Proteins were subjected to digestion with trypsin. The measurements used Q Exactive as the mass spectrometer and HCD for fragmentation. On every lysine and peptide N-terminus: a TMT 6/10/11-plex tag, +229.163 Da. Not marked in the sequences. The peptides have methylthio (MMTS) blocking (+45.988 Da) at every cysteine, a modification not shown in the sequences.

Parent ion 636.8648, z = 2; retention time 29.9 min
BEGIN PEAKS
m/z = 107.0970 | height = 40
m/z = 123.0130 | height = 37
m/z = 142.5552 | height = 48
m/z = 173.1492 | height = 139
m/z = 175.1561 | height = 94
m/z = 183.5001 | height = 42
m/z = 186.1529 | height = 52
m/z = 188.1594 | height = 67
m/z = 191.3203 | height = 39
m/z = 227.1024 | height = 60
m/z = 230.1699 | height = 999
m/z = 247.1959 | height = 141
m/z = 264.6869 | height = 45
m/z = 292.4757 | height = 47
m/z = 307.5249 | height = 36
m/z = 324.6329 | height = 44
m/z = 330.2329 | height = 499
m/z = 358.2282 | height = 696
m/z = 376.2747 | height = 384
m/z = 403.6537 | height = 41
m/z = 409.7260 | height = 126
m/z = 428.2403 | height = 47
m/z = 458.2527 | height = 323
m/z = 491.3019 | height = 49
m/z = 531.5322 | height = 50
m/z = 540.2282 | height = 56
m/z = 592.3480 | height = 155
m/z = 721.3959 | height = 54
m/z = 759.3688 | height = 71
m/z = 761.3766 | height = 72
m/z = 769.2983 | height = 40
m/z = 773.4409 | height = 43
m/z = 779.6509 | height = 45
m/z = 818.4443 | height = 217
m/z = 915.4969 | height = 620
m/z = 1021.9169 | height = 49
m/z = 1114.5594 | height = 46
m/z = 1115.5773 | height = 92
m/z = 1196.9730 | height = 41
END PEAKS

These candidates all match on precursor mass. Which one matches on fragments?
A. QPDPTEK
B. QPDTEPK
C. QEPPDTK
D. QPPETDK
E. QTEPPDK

Result: D, QPPETDK.

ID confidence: high
Fragment matches:
internal PE	227.1024
whole tag	230.1699
a1	330.2329
b1	358.2282
y1	376.2747
y5^2	409.7260
y6^2	458.2527
y2	491.3019
internal PPETD	540.2282
y3	592.3480
y4	721.3959
y5	818.4443
y6	915.4969